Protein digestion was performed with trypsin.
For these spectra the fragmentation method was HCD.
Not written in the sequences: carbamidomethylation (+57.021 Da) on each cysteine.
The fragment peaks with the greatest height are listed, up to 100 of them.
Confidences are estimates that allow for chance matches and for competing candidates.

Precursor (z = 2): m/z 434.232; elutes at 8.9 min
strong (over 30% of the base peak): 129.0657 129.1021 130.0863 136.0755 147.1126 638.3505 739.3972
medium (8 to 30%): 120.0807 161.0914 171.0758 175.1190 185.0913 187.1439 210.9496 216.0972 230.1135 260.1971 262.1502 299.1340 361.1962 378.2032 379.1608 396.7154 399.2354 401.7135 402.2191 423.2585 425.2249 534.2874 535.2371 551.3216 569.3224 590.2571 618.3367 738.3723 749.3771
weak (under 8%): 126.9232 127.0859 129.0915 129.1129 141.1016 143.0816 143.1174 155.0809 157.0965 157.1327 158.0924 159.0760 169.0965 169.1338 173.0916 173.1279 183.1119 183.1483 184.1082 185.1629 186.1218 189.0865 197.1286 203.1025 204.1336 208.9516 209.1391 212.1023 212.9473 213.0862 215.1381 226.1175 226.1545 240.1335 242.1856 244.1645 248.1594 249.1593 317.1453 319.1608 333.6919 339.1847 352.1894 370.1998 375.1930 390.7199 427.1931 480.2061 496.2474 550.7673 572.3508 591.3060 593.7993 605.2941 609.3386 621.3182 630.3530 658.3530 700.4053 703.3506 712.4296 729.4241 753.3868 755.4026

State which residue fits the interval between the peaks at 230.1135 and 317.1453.
Observed 87.0318, residue mass 87.0320, matched to serine (S).

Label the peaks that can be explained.
b2	129.07
y1-H2O	129.10
y1-NH3	130.09
immonium Y	136.08
y1	147.11
internal AT-H2O	155.08
internal TS-CO	161.09
internal TS-H2O	171.08
internal AT	173.09
internal TS	189.09
b3-H2O	212.10
internal SQ	216.10
b3	230.11
y2-H2O	242.19
y2	260.20
b4-H2O	299.13
b4	317.15
y6-H2O++	361.20
y6++	370.20
internal SQY	379.16
y7-H2O++	396.72
y3	423.26
p-H2O++	425.22
b5-H2O	427.19
internal TSQY	480.21
y4-NH3	534.29
y4	551.32
b6-H2O	590.26
y5-NH3	621.32
y5	638.35
y6	739.40

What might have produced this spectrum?
GATSQYLK
How sure: 0.99

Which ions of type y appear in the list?
y1, y2, y3, y4, y5 and y6.

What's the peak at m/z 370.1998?
m/z 370.1998 represents y6++, namely the last 6 residues (TSQYLK), charge 2+.

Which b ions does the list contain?
b2, b3 and b4.

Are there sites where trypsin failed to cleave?
Zero missed sites.